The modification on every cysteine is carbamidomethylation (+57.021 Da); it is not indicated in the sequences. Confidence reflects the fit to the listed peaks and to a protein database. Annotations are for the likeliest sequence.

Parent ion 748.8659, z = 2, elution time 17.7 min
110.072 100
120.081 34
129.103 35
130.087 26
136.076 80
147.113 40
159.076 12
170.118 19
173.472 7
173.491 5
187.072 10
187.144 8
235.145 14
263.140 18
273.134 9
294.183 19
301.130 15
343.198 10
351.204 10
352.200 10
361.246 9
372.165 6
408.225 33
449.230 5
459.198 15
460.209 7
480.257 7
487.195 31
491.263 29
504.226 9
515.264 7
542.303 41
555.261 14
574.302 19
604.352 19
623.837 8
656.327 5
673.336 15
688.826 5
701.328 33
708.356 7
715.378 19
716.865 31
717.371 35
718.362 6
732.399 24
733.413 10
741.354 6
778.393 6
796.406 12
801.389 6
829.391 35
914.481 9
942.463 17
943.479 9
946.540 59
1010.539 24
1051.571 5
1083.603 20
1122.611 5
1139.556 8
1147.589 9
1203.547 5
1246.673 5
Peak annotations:
- H immonium, 110.07
- F immonium, 120.08
- y1-H2O, 129.10
- y1-NH3, 130.09
- Y immonium, 136.08
- y1, 147.11
- a2, 159.08
- b2, 187.07
- internal-YH-CO, 273.13
- y2, 294.18
- internal-YH, 301.13
- internal-K[+86.0368]Q, 343.20
- y3, 351.20
- internal-HK[+86.0368], 352.20
- internal-AYH, 372.17
- y4, 408.23
- a4, 459.20
- internal-HK[+86.0368]Q, 480.26
- b4, 487.20
- y5-CH4SO, 491.26
- internal-YHK[+86.0368], 515.26
- y9-CH4SO^2, 542.30
- y5, 555.26
- y9^2, 574.30
- y6-CH4SO, 604.35
- a5, 673.34
- b5, 701.33
- precursor-CH4SO^2, 716.87
- precursor-CH4SO^2+i, 717.37
- y7, 796.41
- a6, 801.39
- b6, 829.39
- a7, 914.48
- b7, 942.46
- y8-CH4SO, 946.54
- y8, 1010.54
- y9-CH4SO, 1083.60
- b10-CH4SO, 1139.56
- y9, 1147.59
- b10, 1203.55
Possible sequences:
1. DAYHK[+86.0368]QIM[+15.9949]GGFK: probable
Modified residues: hydroxyisobutyrylation on K5 and oxidation on M8; Elemental formula: C67H101N17O20S; Calculated monoisotopic mass: 1495.7129 Da; Error: +2.9 ppm; Share of listed intensity explained: 81%; Bond coverage: 10 of 11; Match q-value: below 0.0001; Taxon: Mus musculus; Neutral mass: 1495.717 Da

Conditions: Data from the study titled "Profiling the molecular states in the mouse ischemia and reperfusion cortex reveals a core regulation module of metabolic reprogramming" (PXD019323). Taxonomy: Mus musculus. The digestion used trypsin. Spectra from Q Exactive Plus, fragmentation method HCD.